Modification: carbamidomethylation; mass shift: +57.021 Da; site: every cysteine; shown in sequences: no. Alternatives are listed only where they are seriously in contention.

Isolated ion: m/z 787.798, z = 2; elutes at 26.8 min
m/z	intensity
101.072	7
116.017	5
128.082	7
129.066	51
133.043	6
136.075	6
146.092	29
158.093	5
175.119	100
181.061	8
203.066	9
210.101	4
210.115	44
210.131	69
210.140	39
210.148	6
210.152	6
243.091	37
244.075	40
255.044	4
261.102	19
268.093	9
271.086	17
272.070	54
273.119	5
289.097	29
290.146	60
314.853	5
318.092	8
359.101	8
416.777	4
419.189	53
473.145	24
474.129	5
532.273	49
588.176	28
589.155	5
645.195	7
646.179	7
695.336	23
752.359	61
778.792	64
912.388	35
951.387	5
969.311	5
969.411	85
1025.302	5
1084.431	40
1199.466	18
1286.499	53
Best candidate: QCSDDGCGYIEDR (85%); else QCSDDGCGYLEDR (15%)
PTMs: only the fixed ones | Chemical formula: C60H91N19O27S2 | Matched intensity: 70% | Observed mass: 1573.581 Da
Peak assignments under the best match:
101.072	7	a1
116.017	5	?
128.082	7	?
129.066	51	?
133.043	6	immonium C(cam)
136.075	6	immonium Y
146.092	29	?
158.093	5	y1-17
175.119	100	y1
181.061	8	?
203.066	9	internal SD
210.101	4	?
210.115	44	?
210.131	69	?
210.140	39	?
210.148	6	?
210.152	6	?
243.091	37	?
244.075	40	?
255.044	4	?
261.102	19	a2
268.093	9	?
271.086	17	b2-18
272.070	54	b2-17
273.119	5	y2-17
289.097	29	b2
290.146	60	y2
314.853	5	?
318.092	8	internal SDD
359.101	8	b3-17
416.777	4	?
419.189	53	y3
473.145	24	b4-18
474.129	5	b4-17
532.273	49	y4
588.176	28	b5-18
589.155	5	b5-17
645.195	7	b6-18
646.179	7	b6-17
695.336	23	y5
752.359	61	y6
778.792	64	precursor-18^2
912.388	35	y7
951.387	5	?
969.311	5	?
969.411	85	y8
1025.302	5	b9-18
1084.431	40	y9
1199.466	18	y10
1286.499	53	y11

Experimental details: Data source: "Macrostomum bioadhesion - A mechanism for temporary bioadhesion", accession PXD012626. The analysed material came from Macrostomum lignano. The sample: strain: DV1; material: tail tissue; extract: deglycosylated. Digest: trypsin. The instrument in this experiment was Q Exactive; ions were fragmented by HCD.